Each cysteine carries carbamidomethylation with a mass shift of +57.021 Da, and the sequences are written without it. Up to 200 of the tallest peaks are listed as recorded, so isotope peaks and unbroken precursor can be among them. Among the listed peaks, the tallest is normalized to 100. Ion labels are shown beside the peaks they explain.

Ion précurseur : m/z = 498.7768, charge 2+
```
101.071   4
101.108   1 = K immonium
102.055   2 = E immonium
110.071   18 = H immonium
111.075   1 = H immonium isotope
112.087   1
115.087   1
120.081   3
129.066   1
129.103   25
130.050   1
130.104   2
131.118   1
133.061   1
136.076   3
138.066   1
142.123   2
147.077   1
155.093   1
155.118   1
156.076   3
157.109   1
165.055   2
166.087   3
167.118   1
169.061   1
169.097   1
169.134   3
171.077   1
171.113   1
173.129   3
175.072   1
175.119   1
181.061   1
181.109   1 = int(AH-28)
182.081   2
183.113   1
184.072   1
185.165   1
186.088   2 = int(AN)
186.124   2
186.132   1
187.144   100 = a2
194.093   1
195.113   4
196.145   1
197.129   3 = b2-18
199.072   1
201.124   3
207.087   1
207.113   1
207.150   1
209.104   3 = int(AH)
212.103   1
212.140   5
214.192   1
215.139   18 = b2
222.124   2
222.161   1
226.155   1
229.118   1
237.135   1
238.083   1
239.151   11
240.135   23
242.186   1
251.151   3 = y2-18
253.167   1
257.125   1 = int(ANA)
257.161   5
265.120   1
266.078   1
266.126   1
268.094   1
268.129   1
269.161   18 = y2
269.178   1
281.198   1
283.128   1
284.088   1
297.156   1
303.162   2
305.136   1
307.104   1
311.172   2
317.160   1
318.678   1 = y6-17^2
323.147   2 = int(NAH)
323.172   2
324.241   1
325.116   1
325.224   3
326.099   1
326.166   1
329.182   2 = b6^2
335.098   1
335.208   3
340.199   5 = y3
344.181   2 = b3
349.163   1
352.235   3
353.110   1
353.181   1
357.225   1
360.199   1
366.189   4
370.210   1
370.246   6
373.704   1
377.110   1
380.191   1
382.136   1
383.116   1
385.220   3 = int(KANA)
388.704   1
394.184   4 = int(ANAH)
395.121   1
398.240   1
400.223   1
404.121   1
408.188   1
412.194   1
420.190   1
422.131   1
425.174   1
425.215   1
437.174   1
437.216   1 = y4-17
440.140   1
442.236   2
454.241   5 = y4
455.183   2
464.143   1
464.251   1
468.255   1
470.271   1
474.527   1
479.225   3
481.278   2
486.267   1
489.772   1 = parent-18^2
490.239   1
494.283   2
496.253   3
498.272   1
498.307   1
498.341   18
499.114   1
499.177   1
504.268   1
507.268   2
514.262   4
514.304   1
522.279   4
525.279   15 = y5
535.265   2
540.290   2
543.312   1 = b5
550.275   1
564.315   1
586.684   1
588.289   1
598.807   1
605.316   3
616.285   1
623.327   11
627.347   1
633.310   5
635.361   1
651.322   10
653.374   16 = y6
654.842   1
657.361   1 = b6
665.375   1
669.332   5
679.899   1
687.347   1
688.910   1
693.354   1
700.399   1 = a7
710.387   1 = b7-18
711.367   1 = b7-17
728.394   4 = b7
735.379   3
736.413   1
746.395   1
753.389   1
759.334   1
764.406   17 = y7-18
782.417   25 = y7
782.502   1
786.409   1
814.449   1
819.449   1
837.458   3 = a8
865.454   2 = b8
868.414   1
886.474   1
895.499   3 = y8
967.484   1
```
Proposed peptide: TIEKANAHL
Estimated confidence: almost certain, 99%
Modified residues: none
Molecular formula: C43H73N13O14
Calculated monoisotopic mass: 995.5400 Da
Matched intensity: 48%
Bonds covered: 8 of 8
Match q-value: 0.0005
Neutral mass: 995.539 Da

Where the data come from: Sample organism: Caenorhabditis elegans. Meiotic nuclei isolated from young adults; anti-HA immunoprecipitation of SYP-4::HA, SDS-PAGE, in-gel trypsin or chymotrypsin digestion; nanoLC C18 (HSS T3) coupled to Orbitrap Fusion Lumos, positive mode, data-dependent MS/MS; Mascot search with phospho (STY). Cleaved with chymotrypsin.